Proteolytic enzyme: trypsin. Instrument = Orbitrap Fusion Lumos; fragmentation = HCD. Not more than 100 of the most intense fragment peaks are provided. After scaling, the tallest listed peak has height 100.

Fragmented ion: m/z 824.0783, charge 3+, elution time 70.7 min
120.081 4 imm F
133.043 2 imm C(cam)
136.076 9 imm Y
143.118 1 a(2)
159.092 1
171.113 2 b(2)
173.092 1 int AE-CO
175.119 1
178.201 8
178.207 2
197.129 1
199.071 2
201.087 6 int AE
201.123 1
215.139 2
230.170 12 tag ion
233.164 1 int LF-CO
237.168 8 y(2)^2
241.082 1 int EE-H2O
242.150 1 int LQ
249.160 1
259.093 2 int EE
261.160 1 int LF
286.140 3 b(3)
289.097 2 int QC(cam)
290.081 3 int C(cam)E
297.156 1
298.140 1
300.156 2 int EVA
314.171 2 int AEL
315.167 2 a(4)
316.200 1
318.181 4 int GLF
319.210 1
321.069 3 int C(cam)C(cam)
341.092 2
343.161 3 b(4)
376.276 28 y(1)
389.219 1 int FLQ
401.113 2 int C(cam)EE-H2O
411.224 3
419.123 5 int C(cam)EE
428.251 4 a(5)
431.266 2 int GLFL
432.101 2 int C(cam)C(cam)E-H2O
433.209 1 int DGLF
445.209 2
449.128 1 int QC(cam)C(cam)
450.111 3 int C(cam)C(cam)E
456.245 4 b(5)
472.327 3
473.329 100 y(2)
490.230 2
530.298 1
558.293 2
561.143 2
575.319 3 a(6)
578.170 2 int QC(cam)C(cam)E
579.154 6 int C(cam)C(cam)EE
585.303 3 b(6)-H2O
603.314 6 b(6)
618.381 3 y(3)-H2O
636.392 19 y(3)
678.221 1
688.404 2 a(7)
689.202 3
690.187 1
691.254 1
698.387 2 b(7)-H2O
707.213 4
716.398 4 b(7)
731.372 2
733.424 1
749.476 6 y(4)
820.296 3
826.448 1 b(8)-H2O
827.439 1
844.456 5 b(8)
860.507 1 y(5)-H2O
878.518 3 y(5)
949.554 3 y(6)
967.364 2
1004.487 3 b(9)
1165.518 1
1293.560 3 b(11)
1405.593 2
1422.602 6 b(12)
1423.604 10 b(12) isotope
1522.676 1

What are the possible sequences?
1. LGDGLFLQC(cam)C(cam)EEVAELYPK(tmt) [very strong]